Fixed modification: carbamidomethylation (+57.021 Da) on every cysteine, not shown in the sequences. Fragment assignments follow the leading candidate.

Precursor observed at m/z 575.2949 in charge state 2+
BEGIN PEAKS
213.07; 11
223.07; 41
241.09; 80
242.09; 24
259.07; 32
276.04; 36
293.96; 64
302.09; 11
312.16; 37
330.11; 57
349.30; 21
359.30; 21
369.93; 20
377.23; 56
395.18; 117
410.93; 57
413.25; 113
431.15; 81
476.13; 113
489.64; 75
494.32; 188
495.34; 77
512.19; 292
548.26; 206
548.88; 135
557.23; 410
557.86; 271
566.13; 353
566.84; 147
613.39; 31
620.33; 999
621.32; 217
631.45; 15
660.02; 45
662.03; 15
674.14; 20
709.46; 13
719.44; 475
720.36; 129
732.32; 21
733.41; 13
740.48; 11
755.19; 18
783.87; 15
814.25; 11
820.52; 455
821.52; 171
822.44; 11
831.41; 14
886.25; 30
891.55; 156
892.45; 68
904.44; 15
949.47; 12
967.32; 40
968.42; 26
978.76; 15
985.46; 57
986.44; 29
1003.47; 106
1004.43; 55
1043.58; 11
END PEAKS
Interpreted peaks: 359.30 -> y3 | 620.33 -> y5 | 719.44 -> y6 | 820.52 -> y7 | 410.93 -> y7(2+) | 891.55 -> y8 | 259.07 -> b2 | 330.11 -> b3 | 431.15 -> b4 | 904.44 -> b8 | 1003.47 -> b9 | 241.09 -> b2-18 | 312.16 -> b3-18 | 413.25 -> b4-18 | 512.19 -> b5-18 | 613.39 -> b6-18 | 985.46 -> b9-18 | 566.13 -> parent-18(2+) | 621.32 -> y5 iso1 | 720.36 -> y6 iso1 | 821.52 -> y7 iso1 | 892.45 -> y8 iso1 | 986.44 -> b9-18 iso1 | 1004.43 -> b9 iso1
Putative IDs:
1. (ac)-ESATVTCLVK (confidence 70%)
Neutral mass: 1148.575 Da

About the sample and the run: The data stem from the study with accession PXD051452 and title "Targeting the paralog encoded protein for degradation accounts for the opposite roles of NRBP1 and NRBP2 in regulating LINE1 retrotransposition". Sample species: Homo sapiens. Sample conditions: strain: MCF-7; material: cells; extract: immunoprecipitate, in-gel trypsin digest. The protease used was trypsin. The fragment scans are low resolution (about ±0.5 m/z).